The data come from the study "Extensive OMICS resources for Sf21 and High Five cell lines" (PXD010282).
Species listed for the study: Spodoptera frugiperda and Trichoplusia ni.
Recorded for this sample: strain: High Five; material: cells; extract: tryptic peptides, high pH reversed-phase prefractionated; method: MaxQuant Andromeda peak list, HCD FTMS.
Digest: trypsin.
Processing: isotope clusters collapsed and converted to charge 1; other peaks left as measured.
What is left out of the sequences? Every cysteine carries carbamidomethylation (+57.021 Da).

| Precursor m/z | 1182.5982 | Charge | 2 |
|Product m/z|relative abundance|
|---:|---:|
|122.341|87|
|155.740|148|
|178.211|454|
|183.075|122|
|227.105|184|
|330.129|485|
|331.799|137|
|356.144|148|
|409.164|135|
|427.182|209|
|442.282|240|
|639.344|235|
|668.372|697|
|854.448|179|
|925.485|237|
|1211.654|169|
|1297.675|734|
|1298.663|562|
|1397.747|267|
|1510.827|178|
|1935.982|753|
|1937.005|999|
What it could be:
  EAEVPEEALVSWVAWPEPGLR - fairly confident
Mods: none
Precursor mass error: +0.9 ppm
Intensity explained: 52%
Bond coverage: 7 of 20
Protein match: F-actin monooxygenase (LOC113503945, A0A7E5WP12)
Order not fixed by the main ion series: E1-E3, P5-V10, S11-V13, P16-E17, P18-R21
What each peak is: 442.28 y(4); 668.37 y(6) +PE; 854.45 y(7) +W; 925.49 y(8) +A; 1297.68 y(11) +SWV; 1935.98 y(17); 330.13 b(3) +EAE; 183.08 b(2)-H2O; 356.14 internal PEE; 427.18 internal PEEA